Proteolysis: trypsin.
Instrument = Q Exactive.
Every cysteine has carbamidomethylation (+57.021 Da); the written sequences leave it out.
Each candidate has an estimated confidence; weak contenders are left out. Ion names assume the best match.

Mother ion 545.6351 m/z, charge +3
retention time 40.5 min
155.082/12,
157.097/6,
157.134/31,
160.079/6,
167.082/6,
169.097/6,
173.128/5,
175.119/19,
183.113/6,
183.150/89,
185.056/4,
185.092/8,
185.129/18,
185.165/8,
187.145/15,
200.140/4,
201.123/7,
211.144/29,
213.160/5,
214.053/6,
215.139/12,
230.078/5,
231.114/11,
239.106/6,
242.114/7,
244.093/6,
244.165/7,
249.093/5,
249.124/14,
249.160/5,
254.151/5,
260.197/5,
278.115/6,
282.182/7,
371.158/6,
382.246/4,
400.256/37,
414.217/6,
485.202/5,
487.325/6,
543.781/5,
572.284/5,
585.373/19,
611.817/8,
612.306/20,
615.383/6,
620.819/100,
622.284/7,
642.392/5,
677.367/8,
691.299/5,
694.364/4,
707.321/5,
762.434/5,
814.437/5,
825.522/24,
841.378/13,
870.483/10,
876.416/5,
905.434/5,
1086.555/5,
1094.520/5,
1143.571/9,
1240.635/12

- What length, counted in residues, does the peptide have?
  Number of residues: 16.

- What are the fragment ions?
  - 400.256: y4
- 642.392: y6
- 870.483: y8
- 1086.555: y10
- 543.781: y10++
- 1143.571: y11
- 572.284: y11++
- 1240.635: y12
- 620.819: y12++
- 677.367: y13++
- 185.129: b2
- 282.182: b3
- 382.246: y4-H2O
- 611.817: y12-H2O++
- 612.306: y12-NH3++
- 157.134: a2
- 242.114: int(PGS)
- 254.151: int(PGV)
- 371.158: int(PGSE)
- 485.202: int(PGSEN)

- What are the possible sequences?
  LAPLPGSENNNKPGVK (confidence 0.99)